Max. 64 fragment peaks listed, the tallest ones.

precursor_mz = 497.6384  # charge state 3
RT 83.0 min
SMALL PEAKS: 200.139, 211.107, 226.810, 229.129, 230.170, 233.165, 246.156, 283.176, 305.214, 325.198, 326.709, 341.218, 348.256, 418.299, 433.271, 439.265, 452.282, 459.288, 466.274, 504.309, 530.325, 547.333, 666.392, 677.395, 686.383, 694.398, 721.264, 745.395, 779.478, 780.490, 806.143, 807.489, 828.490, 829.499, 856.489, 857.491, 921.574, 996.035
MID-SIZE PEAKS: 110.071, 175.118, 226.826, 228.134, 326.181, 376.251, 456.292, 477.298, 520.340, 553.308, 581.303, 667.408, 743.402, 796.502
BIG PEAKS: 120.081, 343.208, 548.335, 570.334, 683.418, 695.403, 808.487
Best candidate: [+304.2071]-ATAFLLNIPAR
ID confidence: 99%
Chemical formula: C63[13C]7H116N16[15N]2O17 | Error: -0.5 ppm | Share of listed intensity explained: 85% | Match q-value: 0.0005 | Protein's organism: Bdellovibrio bacteriovorus | Precursor neutral mass: 1489.893 Da | Order taken from the database: none
Fragment matches: b4 = 695.403 | b3 = 548.335 | y5 = 570.334 | y3 = 343.208 | y6 = 683.418 | imm F = 120.081 | b5 = 808.487 | y3-NH3 = 326.181 | y4 = 456.292 | a4 = 667.408 | b2 = 477.298 | b1 = 376.251 | y1 = 175.118 | y7 = 796.502 | y5-NH3 = 553.308 | int LN = 228.134 | a3 = 520.340 | y6-NH3 = 666.392 | b3-H2O = 530.325 | b2-H2O = 459.288 | int LN-CO = 200.139 | a5 = 780.490 | int LLN = 341.218 | whole tag = 305.214 | y2 = 246.156 | y4-NH3 = 439.265 | b6 = 921.574 | y7-NH3 = 779.478 | y3-H2O = 325.198 | a1 = 348.256 | y2-NH3 = 229.129 | b4-H2O = 677.395

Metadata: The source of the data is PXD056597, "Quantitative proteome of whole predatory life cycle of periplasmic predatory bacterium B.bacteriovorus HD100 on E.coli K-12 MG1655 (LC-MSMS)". The sample was taken from Bdellovibrio bacteriovorus HD100. Sample conditions: strain: HD100 and K-12 MG1655; material: cell pellet; genotype: wild type; medium: Ca/HEPES buffer. Peptides were generated by digestion with trypsin. The measurements were made on Orbitrap Fusion Lumos.